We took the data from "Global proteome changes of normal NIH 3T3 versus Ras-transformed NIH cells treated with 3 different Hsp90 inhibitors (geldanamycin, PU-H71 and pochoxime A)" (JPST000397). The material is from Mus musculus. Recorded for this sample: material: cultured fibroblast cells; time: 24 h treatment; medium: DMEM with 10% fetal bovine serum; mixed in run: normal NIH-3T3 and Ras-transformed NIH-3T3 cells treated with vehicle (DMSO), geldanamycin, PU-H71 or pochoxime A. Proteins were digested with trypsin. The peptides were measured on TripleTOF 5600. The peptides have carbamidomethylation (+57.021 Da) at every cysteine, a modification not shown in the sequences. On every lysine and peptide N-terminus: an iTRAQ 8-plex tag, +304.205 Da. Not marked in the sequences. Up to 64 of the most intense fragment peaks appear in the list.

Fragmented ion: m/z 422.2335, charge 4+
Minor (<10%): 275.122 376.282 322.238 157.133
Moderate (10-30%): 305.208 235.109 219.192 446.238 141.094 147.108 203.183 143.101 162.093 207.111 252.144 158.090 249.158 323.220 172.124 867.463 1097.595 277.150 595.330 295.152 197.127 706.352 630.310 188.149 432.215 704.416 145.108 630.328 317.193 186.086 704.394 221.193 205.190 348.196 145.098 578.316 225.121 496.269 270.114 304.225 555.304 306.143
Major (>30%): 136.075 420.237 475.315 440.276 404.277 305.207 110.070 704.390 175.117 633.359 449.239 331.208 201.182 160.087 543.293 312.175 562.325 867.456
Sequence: DTGQLYAALHHR
Est. probability: 90%
Elemental formula: C67[13C]7H116N23[15N]O21; Error: +5.7 ppm; Cleavages seen: 9 of 11; Stretches of unproven order: T2-G3, Q4-L5
Fragment assignments: immonium Y = 136.075, b1+ = 420.237, immonium H = 110.070, y1+ = 175.117, y5+ = 633.359, y3+ = 449.239, y2+ = 312.175, y4+ = 562.325, y7+ = 867.456, y1-NH3+ = 158.090, y2-NH3+ = 295.152, y3-NH3+ = 432.215, y6+ = 704.394, b3+ = 578.316, y3++ = 225.121, internal YAA = 306.143